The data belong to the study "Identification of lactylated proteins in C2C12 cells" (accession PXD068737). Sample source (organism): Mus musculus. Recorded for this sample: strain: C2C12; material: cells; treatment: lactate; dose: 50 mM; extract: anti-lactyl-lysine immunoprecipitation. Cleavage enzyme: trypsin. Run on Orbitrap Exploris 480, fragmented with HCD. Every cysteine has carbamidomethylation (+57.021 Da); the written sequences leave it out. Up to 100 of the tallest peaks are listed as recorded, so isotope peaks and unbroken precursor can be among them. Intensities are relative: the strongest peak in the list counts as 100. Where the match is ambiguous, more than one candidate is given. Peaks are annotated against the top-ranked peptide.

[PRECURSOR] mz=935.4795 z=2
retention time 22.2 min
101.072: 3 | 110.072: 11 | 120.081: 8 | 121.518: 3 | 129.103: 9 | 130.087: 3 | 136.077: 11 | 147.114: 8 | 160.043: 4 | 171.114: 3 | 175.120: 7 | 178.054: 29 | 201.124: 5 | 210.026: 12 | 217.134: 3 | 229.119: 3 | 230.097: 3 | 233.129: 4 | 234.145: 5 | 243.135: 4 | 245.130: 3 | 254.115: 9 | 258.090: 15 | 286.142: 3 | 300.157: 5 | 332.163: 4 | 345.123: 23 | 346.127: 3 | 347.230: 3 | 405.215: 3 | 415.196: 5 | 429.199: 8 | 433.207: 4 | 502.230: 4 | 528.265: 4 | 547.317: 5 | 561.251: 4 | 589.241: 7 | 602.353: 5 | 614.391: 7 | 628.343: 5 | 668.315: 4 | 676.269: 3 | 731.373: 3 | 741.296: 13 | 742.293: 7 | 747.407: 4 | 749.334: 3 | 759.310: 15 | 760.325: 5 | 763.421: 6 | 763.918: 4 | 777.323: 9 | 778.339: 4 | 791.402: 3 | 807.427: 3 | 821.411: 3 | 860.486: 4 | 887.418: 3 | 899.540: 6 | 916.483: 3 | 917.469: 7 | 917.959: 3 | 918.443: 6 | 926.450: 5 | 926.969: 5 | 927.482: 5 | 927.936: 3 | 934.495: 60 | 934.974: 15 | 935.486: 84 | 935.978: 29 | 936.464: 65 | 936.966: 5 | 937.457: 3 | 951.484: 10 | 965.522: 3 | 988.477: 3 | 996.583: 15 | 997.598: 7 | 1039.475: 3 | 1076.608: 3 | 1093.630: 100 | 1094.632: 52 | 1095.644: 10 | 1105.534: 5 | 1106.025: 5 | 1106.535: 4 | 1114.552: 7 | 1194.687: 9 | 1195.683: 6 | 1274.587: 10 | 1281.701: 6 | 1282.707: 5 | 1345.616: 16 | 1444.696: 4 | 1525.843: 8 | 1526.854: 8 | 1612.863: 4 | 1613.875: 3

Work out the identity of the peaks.
147.11 → y1+
234.15 → y2+
347.23 → y3+
614.39 → y6+
996.58 → y10+
1093.63 → y11+
547.32 → y11++
1194.69 → y12+
1281.70 → y13+
1525.84 → y15+
763.42 → y15++
1612.86 → y16+
258.09 → b2+
345.12 → b3+
589.24 → b5+
676.27 → b6+
777.32 → b7+
129.10 → y1-H2O+
130.09 → y1-NH3+
1076.61 → y11-NH3+
759.31 → b7-H2O+
230.10 → a2+
561.25 → a5+
749.33 → a7+
926.97 → precursor-NH3++
171.11 → internal-VA
201.12 → internal-LS
217.13 → internal-PF-CO
245.13 → internal-PF
286.14 → internal-STP
332.16 → internal-SPF
433.21 → internal-PFST
120.08 → immonium F
346.13 → b3+ isotope
763.92 → y15++ isotope
1094.63 → y11+ isotope
1095.64 → y11+ 2nd isotope
1195.68 → y12+ isotope
1282.71 → y13+ isotope
1526.85 → y15+ isotope
1613.88 → y16+ isotope

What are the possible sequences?
PCSPFSTPPPTSPVALSK
Confidence: 99%

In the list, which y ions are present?
y1, y2, y3, y6, y10, y11, y12, y13, y15 and y16.